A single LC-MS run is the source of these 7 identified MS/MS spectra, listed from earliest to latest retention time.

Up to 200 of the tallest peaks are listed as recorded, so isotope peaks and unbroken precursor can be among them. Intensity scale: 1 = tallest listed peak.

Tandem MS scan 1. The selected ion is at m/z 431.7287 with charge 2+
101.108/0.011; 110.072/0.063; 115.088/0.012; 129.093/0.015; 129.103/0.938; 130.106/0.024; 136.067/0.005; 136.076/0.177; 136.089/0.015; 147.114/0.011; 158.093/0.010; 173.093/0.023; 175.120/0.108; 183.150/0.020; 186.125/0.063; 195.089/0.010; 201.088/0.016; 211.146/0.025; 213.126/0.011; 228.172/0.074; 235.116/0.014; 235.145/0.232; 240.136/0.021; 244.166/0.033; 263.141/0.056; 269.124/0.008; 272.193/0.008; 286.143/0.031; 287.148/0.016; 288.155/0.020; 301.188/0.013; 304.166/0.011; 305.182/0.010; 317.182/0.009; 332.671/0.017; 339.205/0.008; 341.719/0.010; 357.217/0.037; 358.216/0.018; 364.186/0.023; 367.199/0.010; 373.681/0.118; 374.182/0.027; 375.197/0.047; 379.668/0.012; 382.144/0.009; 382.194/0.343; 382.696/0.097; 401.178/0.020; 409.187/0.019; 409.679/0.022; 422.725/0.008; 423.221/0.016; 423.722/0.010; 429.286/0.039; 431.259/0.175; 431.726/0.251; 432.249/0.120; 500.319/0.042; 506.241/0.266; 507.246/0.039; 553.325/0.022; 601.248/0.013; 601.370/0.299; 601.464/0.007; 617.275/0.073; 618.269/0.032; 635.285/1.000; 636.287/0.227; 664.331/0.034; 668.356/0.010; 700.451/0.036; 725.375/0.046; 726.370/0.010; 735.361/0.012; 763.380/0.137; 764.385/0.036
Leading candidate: VKEMAER
ID confidence: 0.99
Bonds covered: 6 of 6 | Neutral mass: 861.443 Da | Order not shown by the fragments: none
Labelled peaks:
m/z 101.108: immonium K
m/z 158.093: y1-NH3+
m/z 173.093: int(AE-CO)
m/z 175.120: y1+
m/z 201.088: int(AE)
m/z 211.146: b2-NH3+
m/z 228.172: b2+
m/z 304.166: y2+
m/z 339.205: b3-H2O+
m/z 357.217: b3+
m/z 373.681: y6-NH3++
m/z 374.182: y6-NH3++ iso1
m/z 375.197: y3+
m/z 382.194: y6++
m/z 382.696: y6++ iso1
m/z 422.725: precursor-H2O++
m/z 431.726: precursor++
m/z 506.241: y4+
m/z 507.246: y4+ iso1
m/z 617.275: y5-H2O+
m/z 635.285: y5+
m/z 636.287: y5+ iso1
m/z 763.380: y6+
m/z 764.385: y6+ iso1
Likely interfering peptide: YVTAGKPK [z=2] - y1+ 147.114, y2+ 244.166, b2+ 263.141, b3+ 364.186, y4+ 429.286, y5+ 500.319, y6+ 601.370

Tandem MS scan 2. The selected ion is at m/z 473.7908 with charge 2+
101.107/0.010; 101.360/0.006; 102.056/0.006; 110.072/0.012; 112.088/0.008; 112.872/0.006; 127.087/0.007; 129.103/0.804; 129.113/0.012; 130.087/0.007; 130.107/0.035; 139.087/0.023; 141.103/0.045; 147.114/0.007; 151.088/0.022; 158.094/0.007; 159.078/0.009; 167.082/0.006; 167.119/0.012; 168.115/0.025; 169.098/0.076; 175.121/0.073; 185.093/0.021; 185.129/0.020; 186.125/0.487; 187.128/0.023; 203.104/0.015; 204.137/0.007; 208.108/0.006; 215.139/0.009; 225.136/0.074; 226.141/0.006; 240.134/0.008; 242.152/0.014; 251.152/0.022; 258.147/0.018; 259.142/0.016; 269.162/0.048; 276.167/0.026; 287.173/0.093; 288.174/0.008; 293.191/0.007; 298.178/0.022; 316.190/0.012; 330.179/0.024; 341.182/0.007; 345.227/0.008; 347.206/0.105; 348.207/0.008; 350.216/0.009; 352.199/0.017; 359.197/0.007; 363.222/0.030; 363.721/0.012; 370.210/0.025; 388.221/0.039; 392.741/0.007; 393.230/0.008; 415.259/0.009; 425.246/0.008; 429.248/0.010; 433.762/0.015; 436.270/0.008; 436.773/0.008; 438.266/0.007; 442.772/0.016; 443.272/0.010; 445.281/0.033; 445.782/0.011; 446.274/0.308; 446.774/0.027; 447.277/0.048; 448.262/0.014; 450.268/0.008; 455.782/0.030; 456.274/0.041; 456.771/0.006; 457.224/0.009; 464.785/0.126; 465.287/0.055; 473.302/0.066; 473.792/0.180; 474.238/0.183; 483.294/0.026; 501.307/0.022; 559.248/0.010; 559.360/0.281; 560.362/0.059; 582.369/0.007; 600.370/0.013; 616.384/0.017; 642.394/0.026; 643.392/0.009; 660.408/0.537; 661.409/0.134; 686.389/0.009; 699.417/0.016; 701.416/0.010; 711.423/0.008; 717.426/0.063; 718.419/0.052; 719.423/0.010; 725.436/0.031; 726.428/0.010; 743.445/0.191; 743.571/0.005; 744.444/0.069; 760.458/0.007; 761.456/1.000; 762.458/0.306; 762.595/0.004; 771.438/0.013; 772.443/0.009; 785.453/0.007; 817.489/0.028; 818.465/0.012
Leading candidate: GKTTIVATR
ID confidence: 0.99
Bonds covered: 8 of 8 | Neutral mass: 945.567 Da | Order not shown by the fragments: none
Labelled peaks:
m/z 101.107: immonium K
m/z 112.088: immonium R-NH3
m/z 129.113: immonium R
m/z 158.094: y1-NH3+
m/z 168.115: b2-H2O+
m/z 169.098: b2-NH3+
m/z 175.121: y1+
m/z 185.093: int(TT-H2O)
m/z 186.125: b2+
m/z 187.128: b2+ iso1
m/z 203.104: int(TT)
m/z 215.139: int(TI)
m/z 242.152: b5-H2O++
m/z 259.142: y2-NH3+
m/z 269.162: b3-H2O+
m/z 276.167: y2+
m/z 287.173: b3+
m/z 288.174: b3+ iso1
m/z 298.178: int(TTI-H2O)
m/z 316.190: int(TTI)
m/z 330.179: y3-NH3+
m/z 347.206: y3+
m/z 348.207: y3+ iso1
m/z 370.210: b4-H2O+
m/z 388.221: b4+
m/z 415.259: int(TTIV)
m/z 429.248: y4-NH3+
m/z 436.270: y8-H2O++
m/z 436.773: y8-H2O++ iso1
m/z 445.281: y8++
m/z 445.782: y8++ iso1
m/z 446.274: y4+
m/z 447.277: y4+ iso1
m/z 464.785: precursor-H2O++
m/z 465.287: precursor-H2O++ iso1
m/z 473.792: precursor++
m/z 483.294: b5-H2O+
m/z 501.307: b5+
m/z 559.360: y5+
m/z 560.362: y5+ iso1
m/z 582.369: b6-H2O+
m/z 600.370: b6+
m/z 642.394: y6-H2O+
m/z 643.392: y6-H2O+ iso1
m/z 660.408: y6+
m/z 661.409: y6+ iso1
m/z 743.445: y7-H2O+
m/z 744.444: y7-H2O+ iso1
m/z 761.456: y7+
m/z 762.458: y7+ iso1

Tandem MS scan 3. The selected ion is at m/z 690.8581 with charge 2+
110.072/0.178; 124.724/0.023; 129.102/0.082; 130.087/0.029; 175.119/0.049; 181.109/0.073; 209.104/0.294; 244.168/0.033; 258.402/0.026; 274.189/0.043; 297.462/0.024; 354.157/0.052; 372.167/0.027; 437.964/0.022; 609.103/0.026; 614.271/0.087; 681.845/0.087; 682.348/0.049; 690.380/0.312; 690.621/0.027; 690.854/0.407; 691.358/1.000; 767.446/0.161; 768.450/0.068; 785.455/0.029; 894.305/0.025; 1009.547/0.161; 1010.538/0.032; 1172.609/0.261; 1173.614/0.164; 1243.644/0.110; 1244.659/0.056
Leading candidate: HAYGGQPGPLEVR
ID confidence: 0.99
Bonds covered: 6 of 12 | Neutral mass: 1379.702 Da | Order not shown by the fragments: G4-Q6, P7-E11
Labelled peaks:
m/z 110.072: immonium H
m/z 175.119: y1+
m/z 181.109: a2+
m/z 209.104: b2+
m/z 274.189: y2+
m/z 354.157: b3-H2O+
m/z 372.167: b3+
m/z 614.271: b6+
m/z 681.845: precursor-H2O++
m/z 682.348: precursor-H2O++ iso1
m/z 690.854: precursor++
m/z 767.446: y7+
m/z 768.450: y7+ iso1
m/z 1009.547: y10+
m/z 1172.609: y11+
m/z 1173.614: y11+ iso1
m/z 1243.644: y12+

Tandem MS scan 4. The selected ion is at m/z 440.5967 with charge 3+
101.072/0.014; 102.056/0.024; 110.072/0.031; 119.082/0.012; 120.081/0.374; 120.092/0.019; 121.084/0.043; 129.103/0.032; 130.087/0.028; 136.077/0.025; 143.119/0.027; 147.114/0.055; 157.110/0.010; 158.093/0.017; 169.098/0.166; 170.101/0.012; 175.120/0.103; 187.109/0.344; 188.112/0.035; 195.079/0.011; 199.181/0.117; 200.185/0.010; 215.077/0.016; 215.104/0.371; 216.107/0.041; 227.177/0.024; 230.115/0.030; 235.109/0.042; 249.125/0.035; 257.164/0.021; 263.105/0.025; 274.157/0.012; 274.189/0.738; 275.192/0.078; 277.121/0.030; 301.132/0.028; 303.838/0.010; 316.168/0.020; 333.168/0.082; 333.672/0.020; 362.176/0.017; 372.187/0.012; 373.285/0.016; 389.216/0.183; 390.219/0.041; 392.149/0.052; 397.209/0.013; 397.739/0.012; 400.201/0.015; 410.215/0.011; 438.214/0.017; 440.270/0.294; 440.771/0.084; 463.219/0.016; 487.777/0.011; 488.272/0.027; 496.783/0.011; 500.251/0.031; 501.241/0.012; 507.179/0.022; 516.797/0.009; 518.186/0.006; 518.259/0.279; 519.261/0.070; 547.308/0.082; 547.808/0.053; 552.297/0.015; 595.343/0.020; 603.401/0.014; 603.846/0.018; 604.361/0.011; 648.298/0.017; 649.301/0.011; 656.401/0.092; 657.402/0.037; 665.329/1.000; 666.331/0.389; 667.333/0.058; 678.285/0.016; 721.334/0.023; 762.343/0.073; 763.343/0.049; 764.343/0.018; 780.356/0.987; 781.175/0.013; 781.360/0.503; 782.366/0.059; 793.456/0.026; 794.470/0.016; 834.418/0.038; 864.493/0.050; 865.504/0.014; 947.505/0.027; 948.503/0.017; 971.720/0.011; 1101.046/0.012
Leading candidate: LLTQAHPADLIK
ID confidence: 0.90
Bonds covered: 8 of 11 | Neutral mass: 1318.768 Da | Order not shown by the fragments: P7-D9
Labelled peaks:
m/z 101.072: immonium Q
m/z 110.072: immonium H
m/z 129.103: y1-H2O+
m/z 130.087: y1-NH3+
m/z 147.114: y1+
m/z 199.181: a2+
m/z 200.185: a2+ iso1
m/z 227.177: b2+
m/z 373.285: y3+
m/z 487.777: y9-H2O++
m/z 488.272: y9-NH3++
m/z 496.783: y9++
m/z 547.308: y10++
m/z 547.808: y10++ iso1
m/z 595.343: y11-NH3++
m/z 603.846: y11++
m/z 656.401: y6+
m/z 657.402: y6+ iso1
m/z 793.456: y7+
m/z 864.493: y8+
m/z 865.504: y8+ iso1
m/z 947.505: b9+
m/z 948.503: b9+ iso1
Likely interfering peptide: VDFEDVR [z=2] - y1+ 175.120, b2+ 215.104, y2+ 274.189, b3+ 362.176, y3+ 389.216, y4+ 518.259, y5+ 665.329, y6+ 780.356

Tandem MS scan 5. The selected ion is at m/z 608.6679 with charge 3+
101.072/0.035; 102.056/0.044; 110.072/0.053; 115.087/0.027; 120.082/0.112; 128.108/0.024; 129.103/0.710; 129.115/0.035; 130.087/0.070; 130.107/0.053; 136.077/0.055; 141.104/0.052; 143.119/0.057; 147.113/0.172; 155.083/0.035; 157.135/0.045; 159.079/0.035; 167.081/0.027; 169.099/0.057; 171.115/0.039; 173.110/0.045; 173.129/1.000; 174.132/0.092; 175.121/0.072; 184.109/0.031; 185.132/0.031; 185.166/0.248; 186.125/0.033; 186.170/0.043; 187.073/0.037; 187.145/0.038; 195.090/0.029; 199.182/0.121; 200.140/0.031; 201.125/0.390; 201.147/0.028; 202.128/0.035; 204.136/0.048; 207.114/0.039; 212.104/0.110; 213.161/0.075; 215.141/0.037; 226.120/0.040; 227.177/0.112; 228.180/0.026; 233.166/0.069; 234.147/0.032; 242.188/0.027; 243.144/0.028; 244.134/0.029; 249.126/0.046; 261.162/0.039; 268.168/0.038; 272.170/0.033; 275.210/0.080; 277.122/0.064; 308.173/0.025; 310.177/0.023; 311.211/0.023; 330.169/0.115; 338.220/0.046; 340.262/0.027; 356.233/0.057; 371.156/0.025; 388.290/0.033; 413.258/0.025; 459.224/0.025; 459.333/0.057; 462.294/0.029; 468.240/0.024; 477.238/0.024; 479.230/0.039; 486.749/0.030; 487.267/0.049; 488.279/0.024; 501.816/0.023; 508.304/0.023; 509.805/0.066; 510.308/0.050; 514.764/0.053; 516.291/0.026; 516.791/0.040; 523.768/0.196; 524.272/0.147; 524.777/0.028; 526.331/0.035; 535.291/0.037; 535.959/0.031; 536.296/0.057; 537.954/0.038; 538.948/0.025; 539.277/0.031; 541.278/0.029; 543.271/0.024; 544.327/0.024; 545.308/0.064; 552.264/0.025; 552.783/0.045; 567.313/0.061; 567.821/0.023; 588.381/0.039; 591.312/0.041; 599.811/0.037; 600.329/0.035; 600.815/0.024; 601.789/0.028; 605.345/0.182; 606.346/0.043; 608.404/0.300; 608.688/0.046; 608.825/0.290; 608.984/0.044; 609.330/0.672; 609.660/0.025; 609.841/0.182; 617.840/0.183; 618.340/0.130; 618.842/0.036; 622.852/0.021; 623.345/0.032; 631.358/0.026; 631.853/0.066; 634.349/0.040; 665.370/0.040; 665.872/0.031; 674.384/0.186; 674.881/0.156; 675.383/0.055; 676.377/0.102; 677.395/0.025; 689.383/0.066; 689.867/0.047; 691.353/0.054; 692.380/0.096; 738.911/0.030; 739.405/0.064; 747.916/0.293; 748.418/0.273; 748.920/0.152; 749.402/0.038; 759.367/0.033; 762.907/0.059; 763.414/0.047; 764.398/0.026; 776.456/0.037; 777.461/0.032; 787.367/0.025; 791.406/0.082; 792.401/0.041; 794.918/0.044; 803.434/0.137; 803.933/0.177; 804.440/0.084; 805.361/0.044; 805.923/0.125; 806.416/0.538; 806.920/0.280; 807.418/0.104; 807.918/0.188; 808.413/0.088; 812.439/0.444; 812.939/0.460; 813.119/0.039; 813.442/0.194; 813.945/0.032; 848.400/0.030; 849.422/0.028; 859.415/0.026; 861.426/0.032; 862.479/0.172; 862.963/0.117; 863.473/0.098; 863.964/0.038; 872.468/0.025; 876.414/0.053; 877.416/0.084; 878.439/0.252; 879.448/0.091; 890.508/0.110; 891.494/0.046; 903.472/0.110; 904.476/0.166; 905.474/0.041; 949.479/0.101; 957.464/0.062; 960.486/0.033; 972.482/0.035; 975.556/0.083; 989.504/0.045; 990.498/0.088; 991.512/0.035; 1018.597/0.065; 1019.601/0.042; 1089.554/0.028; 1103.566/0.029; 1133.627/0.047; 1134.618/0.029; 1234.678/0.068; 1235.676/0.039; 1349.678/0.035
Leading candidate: SLEFLTDKNSTEALKK
ID confidence: 0.99
Bonds covered: 13 of 15 | Neutral mass: 1822.982 Da | Order not shown by the fragments: S1-L2, S10-T11
Labelled peaks:
m/z 102.056: immonium E
m/z 120.082: immonium F
m/z 129.103: y1-H2O+
m/z 130.087: y1-NH3+
m/z 130.107: y1-H2O+ iso1
m/z 147.113: y1+
m/z 173.129: a2+
m/z 174.132: a2+ iso1
m/z 201.125: b2+
m/z 202.128: b2+ iso1
m/z 275.210: y2+
m/z 330.169: b3+
m/z 388.290: y3+
m/z 459.224: b4-H2O+
m/z 459.333: y4+
m/z 477.238: b4+
m/z 509.805: y9++
m/z 510.308: y9++ iso1
m/z 567.313: y10++
m/z 588.381: y5+
m/z 617.840: y11++
m/z 618.340: y11++ iso1
m/z 618.842: y11++ iso2
m/z 665.370: y12-H2O++
m/z 665.872: y12-H2O++ iso1
m/z 674.384: y12++
m/z 674.881: y12++ iso1
m/z 675.383: y12++ iso2
m/z 738.911: y13-H2O++
m/z 739.405: y13-NH3++
m/z 747.916: y13++
m/z 748.418: y13++ iso1
m/z 748.920: y13++ iso2
m/z 776.456: y7+
m/z 777.461: y7+ iso1
m/z 803.434: y14-H2O++
m/z 803.933: y14-NH3++
m/z 804.440: y14-NH3++ iso1
m/z 812.439: y14++
m/z 812.939: y14++ iso1
m/z 813.442: y14++ iso2
m/z 813.945: y14++ iso3
m/z 890.508: y8+
m/z 1018.597: y9+
m/z 1019.601: y9+ iso1
m/z 1133.627: y10+
m/z 1234.678: y11+
m/z 1235.676: y11+ iso1
Likely interfering peptide: GGKLGLFGGAGVGK [z=2] - y2+ 204.136, b4+ 356.233, y7+ 545.308, y8+ 692.380, y10+ 862.479

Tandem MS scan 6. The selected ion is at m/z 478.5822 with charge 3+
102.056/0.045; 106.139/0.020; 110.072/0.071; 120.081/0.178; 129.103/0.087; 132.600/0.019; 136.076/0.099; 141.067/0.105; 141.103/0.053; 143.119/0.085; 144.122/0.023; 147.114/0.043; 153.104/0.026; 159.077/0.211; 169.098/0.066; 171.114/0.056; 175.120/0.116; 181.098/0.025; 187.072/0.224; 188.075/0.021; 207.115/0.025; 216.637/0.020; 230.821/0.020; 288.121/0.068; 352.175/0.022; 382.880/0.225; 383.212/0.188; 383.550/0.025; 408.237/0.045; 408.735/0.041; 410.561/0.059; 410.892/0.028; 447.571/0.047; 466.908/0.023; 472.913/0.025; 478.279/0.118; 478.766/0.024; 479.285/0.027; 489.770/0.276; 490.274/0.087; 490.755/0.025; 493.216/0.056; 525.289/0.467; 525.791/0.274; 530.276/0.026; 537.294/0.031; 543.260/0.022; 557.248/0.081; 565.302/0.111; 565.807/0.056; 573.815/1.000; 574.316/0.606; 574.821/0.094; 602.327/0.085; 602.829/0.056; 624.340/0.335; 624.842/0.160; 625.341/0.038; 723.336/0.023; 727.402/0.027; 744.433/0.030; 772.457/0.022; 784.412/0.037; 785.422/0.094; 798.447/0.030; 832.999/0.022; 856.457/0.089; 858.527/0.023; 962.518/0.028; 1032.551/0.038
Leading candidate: GETPAYANWLRR
ID confidence: 0.99
Bonds covered: 7 of 11 | Neutral mass: 1432.725 Da | Order not shown by the fragments: G1-E2, N8-R11
Labelled peaks:
m/z 102.056: immonium E
m/z 136.076: immonium Y
m/z 141.103: int(PA-CO)
m/z 159.077: a2+
m/z 169.098: int(PA)
m/z 175.120: y1+
m/z 187.072: b2+
m/z 188.075: b2+ iso1
m/z 288.121: b3+
m/z 382.880: y9+++
m/z 383.212: y9+++ iso1
m/z 383.550: y9+++ iso2
m/z 408.237: y6++
m/z 408.735: y6++ iso1
m/z 472.913: precursor-NH3+++
m/z 489.770: y7++
m/z 490.274: y7++ iso1
m/z 525.289: y8++
m/z 525.791: y8++ iso1
m/z 565.302: y9-NH3++
m/z 565.807: y9-NH3++ iso1
m/z 573.815: y9++
m/z 574.316: y9++ iso1
m/z 574.821: y9++ iso2
m/z 624.340: y10++
m/z 624.842: y10++ iso1
m/z 625.341: y10++ iso2
m/z 727.402: y5-NH3+
m/z 744.433: y5+
m/z 798.447: y6-NH3+
m/z 1032.551: y8-NH3+

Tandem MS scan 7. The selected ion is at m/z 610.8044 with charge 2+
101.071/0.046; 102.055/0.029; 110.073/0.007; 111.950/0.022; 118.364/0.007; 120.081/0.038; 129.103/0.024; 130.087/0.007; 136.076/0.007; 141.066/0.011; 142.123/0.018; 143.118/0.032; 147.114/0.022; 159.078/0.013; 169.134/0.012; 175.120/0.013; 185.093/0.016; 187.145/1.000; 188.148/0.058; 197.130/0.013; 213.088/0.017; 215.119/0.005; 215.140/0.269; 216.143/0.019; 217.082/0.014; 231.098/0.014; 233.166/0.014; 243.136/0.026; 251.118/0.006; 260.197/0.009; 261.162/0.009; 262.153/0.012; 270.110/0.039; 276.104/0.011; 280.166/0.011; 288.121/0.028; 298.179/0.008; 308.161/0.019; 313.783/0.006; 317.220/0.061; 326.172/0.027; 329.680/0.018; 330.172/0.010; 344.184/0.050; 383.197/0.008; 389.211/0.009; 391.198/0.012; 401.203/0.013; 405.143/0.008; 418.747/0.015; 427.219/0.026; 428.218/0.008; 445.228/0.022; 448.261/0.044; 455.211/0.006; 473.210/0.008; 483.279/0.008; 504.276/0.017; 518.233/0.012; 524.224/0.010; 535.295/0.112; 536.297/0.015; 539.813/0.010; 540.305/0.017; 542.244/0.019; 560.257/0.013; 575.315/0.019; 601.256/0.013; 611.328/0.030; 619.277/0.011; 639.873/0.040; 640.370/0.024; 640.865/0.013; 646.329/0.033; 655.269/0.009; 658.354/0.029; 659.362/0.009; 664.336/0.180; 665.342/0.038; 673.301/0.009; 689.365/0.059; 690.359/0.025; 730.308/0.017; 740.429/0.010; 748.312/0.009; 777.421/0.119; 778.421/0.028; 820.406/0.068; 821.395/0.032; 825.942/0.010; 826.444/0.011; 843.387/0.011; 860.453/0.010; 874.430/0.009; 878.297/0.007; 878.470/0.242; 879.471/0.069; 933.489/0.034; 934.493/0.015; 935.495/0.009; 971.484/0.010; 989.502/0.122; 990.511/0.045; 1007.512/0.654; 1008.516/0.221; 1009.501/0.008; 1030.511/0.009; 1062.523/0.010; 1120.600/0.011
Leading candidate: ASELMNALESR
ID confidence: 0.90
Bonds covered: 9 of 10 | Neutral mass: 1219.594 Da | Order not shown by the fragments: A1-S2
Labelled peaks:
m/z 102.055: immonium E
m/z 141.066: b2-H2O+
m/z 159.078: b2+
m/z 175.120: y1+
m/z 262.153: y2+
m/z 270.110: b3-H2O+
m/z 288.121: b3+
m/z 383.197: b4-H2O+
m/z 391.198: y3+
m/z 401.203: b4+
m/z 504.276: y4+
m/z 575.315: y5+
m/z 689.365: y6+
m/z 820.406: y7+
m/z 933.489: y8+
m/z 934.493: y8+ iso1
m/z 935.495: y8+ iso2
m/z 1062.523: y9+
Likely interfering peptide: TIETIESMGLK [z=2] - y1+ 147.114, b2+ 215.140, y2+ 260.197, y3+ 317.220, b3+ 344.184, y4+ 448.261, y5+ 535.295, y6+ 664.336, y7+ 777.421, y8+ 878.470, y9+ 1007.512, y10+ 1120.600

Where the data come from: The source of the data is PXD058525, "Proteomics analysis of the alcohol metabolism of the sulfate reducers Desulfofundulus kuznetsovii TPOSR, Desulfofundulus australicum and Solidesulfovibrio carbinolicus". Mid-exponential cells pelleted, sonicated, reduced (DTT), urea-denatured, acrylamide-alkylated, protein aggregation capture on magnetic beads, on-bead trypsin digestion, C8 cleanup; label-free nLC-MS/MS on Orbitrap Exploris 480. Experimental condition: material: cells; genotype: wild type; treatment: electron donor: methanol; dose: 20 mM; medium: sulfate basal medium with cobalt and vitamin B12; time: mid-exponential phase. The protease used was trypsin. The instrument was Orbitrap Exploris 480, and the fragmentation method was HCD.